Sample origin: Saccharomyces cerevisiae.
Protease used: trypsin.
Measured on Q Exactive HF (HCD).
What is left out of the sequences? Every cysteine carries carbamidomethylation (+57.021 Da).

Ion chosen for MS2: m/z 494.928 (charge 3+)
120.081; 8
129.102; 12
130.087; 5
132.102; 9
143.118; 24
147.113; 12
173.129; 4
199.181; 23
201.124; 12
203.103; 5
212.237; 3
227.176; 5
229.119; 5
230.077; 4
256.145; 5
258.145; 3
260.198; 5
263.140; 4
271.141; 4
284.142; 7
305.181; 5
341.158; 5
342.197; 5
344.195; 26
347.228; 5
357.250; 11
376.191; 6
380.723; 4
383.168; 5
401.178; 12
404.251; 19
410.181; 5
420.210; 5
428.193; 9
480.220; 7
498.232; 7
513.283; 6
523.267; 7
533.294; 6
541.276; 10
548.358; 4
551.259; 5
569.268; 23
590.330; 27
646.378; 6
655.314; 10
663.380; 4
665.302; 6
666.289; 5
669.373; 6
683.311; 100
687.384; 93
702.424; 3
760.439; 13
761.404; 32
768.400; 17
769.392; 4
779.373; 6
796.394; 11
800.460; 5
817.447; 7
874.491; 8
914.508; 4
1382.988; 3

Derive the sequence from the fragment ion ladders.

Precursor m/z = 494.928, charge = 3+, neutral mass = 1481.762 Da.

From a start of water plus a proton (19.018), the y ions read from the C-terminal end:
y1 147.113: +128.095 = K
y2 260.198: +113.085 = L/I
y3 347.228: +87.030 = S
y4 404.251: +57.023 = G
y5 590.330: +186.079 = W
y6 687.384: +97.054 = P
y7 800.460: +113.076 = L/I
y8 914.508: +114.048 = N
Final y -> MH+: 568.26 = a gap that this step does not resolve

b series read N-terminus first; origin at a proton (1.007):
b ion 401.178: +400.171 = a gap that this step does not resolve
b ion 498.232: +97.054 = P
b ion 569.268: +71.036 = A
b ion 683.311: +114.043 = N
b ion 796.394: +113.083 = L/I

So far the sequence reads <gap 400.171>PANLPWGSLK, with masses in place of the unread parts. L = Leu or Ile.

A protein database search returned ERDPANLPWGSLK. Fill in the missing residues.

400.171: ERD, 400.171 by calculation
The peptide's calculated mass is 1481.763 Da.

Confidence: 99%
Assignments:
147.113 → y1
260.198 → y2
347.228 → y3
404.251 → y4
590.330 → y5
687.384 → y6
344.195 → y6++
800.460 → y7
914.508 → y8
401.178 → b3
498.232 → b4
569.268 → b5
683.311 → b6
796.394 → b7
129.102 → y1-H2O
130.087 → y1-NH3
669.373 → y6-H2O
533.294 → y10-NH3++
383.168 → b3-H2O
480.220 → b4-H2O
551.259 → b5-H2O
665.302 → b6-H2O
666.289 → b6-NH3
779.373 → b7-NH3
541.276 → a5
655.314 → a6
768.400 → a7
173.129 → internal SL-CO
201.124 → internal SL
256.145 → internal PW-CO
258.145 → internal GSL
284.142 → internal PW
341.158 → internal PWG
428.193 → internal PWGS